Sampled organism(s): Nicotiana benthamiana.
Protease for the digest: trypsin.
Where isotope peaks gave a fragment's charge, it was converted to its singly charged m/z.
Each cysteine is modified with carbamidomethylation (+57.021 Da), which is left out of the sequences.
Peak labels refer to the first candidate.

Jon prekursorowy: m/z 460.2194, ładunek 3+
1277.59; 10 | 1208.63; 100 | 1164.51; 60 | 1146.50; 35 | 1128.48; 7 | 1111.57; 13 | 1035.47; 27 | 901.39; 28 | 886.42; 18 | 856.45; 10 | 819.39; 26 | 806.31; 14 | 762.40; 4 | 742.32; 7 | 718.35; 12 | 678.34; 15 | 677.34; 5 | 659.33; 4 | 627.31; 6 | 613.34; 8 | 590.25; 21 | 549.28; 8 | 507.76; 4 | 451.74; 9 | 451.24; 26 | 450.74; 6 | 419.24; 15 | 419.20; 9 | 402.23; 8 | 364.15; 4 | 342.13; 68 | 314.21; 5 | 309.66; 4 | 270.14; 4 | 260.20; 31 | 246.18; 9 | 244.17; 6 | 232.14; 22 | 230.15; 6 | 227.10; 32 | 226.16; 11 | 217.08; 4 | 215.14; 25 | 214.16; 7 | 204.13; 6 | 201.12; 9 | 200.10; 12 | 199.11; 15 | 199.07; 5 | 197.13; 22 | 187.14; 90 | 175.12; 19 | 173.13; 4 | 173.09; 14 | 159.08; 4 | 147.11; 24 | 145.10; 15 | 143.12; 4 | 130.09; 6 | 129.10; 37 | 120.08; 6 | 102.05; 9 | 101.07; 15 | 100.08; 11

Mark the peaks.
175.12 = y1, 232.14 = y2, 590.25 = y5, 718.35 = y6, 819.39 = y7, 1035.47 = y9, 1164.51 = y10, 1277.59 = y11, 215.14 = b2, 1146.50 = y10-H2O, 197.13 = b2-H2O, 187.14 = a2, 102.05 = imm(E)

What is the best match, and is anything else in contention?
TLESETKENDGR (almost certain, 99%)

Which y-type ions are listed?
y1, y2, y5, y6, y7, y9, y10 and y11.

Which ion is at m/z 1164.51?
The ion y10 accounts for m/z 1164.51: the last 10 residues (ESETKENDGR), charge 1+.

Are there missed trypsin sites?
The enzyme failed to cut after K7, giving a count of 1.